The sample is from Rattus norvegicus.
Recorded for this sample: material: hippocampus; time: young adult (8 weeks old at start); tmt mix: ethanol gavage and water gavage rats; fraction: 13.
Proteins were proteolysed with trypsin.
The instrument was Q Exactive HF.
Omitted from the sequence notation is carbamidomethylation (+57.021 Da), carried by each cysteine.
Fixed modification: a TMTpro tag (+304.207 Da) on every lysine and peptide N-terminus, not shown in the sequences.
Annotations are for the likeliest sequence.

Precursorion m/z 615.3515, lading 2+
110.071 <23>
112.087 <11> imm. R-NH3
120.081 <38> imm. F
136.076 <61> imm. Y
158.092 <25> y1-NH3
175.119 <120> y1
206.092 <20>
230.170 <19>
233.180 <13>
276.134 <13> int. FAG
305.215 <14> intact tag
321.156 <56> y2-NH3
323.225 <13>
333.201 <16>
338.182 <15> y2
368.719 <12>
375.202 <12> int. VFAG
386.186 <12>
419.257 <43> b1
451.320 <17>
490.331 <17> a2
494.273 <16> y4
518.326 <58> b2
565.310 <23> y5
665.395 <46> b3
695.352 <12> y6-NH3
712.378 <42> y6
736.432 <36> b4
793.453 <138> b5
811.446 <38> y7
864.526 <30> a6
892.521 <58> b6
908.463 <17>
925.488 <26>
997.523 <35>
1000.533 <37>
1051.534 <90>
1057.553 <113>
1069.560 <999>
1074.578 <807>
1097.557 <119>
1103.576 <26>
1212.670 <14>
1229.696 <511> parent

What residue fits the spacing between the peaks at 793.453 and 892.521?
The residue matching the gap of 99.068 is valine (V), residue mass 99.068.

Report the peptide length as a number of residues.
8 residues.

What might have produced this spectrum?
NVFAGVYR (confidence 99%)

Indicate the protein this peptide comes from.
Plasma membrane calcium-transporting ATPase 4 (Atp2b4, Q64542), residues 986 to 993.

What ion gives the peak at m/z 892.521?
That peak, m/z 892.521, is b6: the first 6 residues (NVFAGV), charge 1+.

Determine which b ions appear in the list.
b1, b2, b3, b4, b5 and b6.

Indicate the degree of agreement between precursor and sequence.
Error -0.4 ppm vs. calculated m/z 615.3517.